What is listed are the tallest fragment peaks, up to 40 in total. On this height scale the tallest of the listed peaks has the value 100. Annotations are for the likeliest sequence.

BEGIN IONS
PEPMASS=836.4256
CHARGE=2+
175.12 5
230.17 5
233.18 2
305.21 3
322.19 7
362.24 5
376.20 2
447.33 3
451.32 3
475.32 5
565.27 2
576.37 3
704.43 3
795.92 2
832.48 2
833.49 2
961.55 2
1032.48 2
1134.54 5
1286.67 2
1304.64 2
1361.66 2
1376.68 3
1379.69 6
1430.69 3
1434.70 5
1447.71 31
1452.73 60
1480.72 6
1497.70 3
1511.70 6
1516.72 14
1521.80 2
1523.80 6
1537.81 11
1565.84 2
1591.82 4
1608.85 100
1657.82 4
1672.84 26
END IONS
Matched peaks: 175.12 is y1 +R, 322.19 is y2 +F, 565.27 is y4 +NE, 362.24 is b1 +[+304.2071]-G, 475.32 is b2 +I, 576.37 is b3 +T, 704.43 is b4 +Q, 832.48 is b5 +Q, 1032.48 is y8-CH4SO, 1286.67 is b9-CH4SO, 1480.72 is b10-NH3, 447.33 is a2, 305.21 is whole tag
Putative peptide: [+304.2071]-GITQQQM[+15.9949]NEFR (0.90)
Modified residues: a TMTpro tag on the N-terminus and oxidation on M7
Chemical formula: C64[13C]7H115N19[15N]2O23S
Mass error: -0.3 ppm
Intensity explained: 13%
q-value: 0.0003
Protein: Alpha-actinin-2 (LOC103049266, A0A9F2WJN7)
Location: 677-687
Taxon: Python bivittatus

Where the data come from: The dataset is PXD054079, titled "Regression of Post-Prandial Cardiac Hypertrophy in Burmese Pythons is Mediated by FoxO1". The sample was prepared from Python bivittatus. Sample conditions: material: heart ventricle tissue; mixed: pooled feeding timepoints (TMT multiplex). Digestion was done with trypsin. Spectra were acquired on Q Exactive HF-X. Multiply charged fragments may be listed at their singly charged m/z, since the data were charge-deconvoluted.